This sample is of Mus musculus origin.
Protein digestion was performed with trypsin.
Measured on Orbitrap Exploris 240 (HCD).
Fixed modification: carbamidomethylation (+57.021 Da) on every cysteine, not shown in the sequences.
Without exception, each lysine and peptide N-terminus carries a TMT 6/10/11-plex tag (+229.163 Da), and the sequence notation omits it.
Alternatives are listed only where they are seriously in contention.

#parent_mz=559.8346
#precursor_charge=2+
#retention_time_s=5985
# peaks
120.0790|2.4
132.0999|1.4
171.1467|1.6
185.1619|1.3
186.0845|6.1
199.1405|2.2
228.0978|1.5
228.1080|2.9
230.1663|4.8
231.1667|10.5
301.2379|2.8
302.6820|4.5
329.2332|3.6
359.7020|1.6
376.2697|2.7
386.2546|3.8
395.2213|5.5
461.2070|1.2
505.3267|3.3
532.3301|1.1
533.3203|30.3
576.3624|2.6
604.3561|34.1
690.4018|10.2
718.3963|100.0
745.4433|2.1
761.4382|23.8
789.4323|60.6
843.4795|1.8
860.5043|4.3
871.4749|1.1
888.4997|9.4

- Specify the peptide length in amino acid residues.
  It has 9 residues.

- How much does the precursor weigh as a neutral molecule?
  1117.655 Da, calculated as (m/z − 1.00728) × 2.

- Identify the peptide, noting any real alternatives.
  VGFANAVVL [confident, 99%]

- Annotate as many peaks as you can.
  120.0790 = F immonium | 132.0999 = y1+ | 171.1467 = VV-CO internal | 186.0845 = AN internal | 199.1405 = VV internal | 230.1663 = intact tag | 231.1667 = y2+ | 301.2379 = a1+ | 329.2332 = b1+ | 386.2546 = b2+ | 505.3267 = a3+ | 533.3203 = b3+ | 576.3624 = a4+ | 604.3561 = b4+ | 690.4018 = a5+ | 718.3963 = b5+ | 761.4382 = a6+ | 789.4323 = b6+ | 860.5043 = a7+ | 871.4749 = b7-NH3+ | 888.4997 = b7+